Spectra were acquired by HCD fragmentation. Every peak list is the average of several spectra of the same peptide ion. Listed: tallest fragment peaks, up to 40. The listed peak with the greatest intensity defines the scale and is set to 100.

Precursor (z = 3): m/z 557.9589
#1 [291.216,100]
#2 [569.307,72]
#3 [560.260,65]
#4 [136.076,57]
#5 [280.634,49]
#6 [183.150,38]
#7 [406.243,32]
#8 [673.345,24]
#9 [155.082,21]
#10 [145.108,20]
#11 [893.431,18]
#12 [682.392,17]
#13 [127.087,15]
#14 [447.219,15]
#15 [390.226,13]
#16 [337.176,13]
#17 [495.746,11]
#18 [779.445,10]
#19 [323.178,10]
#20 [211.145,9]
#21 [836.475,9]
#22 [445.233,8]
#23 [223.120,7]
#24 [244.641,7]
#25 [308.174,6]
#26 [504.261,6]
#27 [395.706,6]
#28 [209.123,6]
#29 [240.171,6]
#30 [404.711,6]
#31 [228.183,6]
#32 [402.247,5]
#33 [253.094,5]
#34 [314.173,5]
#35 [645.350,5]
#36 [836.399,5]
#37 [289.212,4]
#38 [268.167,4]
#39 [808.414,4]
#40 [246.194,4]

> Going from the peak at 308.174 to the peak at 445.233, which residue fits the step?
The gap comes to 137.059. The residue that fits is histidine (H), residue mass 137.059.

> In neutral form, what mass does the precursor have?
The calculation (m/z − 1.00728) × 3 returns 1670.855 Da.

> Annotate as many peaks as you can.
internal-GP-CO: 127.087
Y immonium: 136.076
cleaved tag: 145.108
internal-GP: 155.082
internal-PI-CO: 183.150
internal-PI: 211.145
b2++: 223.120
internal-HD: 253.094
internal-GPI: 268.167
b3++: 280.634
y1: 291.216
b1: 308.174
b4++: 337.176
y5++: 390.226
y2: 406.243
b2: 445.233
b6++: 447.219
b7++: 495.746
b3: 560.260
y3: 569.307
a4: 645.350
b4: 673.345
y4: 682.392
y5: 779.445
b6: 893.431

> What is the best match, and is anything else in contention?
(itraq4)-YHDLYGPIYDK(itraq4)
Confidence: very high
Could also be: none

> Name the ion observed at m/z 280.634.
The signal at m/z 280.634 is annotated b3++: the first 3 residues (YHD), charge 2+.

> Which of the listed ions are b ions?
b1, b2, b3, b4, b6 and b7.